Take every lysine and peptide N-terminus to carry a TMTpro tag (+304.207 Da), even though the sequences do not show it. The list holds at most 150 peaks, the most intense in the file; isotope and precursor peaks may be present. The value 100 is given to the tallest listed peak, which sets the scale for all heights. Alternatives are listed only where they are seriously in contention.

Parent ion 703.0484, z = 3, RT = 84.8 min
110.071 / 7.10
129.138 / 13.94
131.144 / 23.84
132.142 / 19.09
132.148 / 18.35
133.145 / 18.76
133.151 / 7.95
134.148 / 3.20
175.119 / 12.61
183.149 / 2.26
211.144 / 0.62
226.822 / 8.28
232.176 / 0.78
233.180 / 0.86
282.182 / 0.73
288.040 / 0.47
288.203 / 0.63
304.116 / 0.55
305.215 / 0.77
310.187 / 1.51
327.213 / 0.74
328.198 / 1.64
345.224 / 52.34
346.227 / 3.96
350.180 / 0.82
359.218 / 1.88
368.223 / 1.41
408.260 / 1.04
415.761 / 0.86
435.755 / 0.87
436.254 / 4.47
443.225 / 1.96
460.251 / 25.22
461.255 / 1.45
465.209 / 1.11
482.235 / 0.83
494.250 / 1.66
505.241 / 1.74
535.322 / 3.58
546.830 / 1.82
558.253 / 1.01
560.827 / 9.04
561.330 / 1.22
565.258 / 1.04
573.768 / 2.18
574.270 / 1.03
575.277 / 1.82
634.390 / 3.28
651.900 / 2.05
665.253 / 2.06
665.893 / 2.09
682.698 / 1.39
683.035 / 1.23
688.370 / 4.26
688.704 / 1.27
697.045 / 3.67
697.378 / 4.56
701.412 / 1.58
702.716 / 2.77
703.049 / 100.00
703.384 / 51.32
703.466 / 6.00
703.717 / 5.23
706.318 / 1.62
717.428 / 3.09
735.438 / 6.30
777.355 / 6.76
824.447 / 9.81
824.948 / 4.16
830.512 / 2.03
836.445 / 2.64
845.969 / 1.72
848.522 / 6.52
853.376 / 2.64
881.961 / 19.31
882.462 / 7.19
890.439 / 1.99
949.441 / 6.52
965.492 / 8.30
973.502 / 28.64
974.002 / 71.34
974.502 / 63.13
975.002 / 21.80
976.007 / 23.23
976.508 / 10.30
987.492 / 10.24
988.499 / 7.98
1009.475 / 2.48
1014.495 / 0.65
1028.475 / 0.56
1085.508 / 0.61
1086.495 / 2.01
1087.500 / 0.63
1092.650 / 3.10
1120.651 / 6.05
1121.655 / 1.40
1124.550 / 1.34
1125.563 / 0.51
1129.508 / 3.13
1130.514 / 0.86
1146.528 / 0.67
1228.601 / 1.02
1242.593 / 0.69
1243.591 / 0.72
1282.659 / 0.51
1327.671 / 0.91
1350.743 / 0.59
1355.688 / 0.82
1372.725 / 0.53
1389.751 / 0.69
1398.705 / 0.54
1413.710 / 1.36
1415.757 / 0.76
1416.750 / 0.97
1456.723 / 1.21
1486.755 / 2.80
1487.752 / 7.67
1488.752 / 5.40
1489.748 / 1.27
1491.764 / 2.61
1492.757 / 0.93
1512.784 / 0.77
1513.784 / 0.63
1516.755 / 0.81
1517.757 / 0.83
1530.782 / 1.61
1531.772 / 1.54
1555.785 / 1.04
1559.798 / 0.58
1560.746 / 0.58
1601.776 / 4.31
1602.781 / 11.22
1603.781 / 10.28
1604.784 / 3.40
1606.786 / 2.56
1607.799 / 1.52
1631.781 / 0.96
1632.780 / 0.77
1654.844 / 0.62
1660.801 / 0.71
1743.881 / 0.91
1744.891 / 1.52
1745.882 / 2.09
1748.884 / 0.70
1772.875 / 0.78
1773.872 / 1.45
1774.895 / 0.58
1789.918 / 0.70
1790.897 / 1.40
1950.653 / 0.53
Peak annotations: no ion series assigned
Hits: no confident match
Measured neutral mass: 2106.123 Da

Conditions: Proteolysis was carried out with trypsin. Acquisition instrument: Orbitrap Fusion Lumos.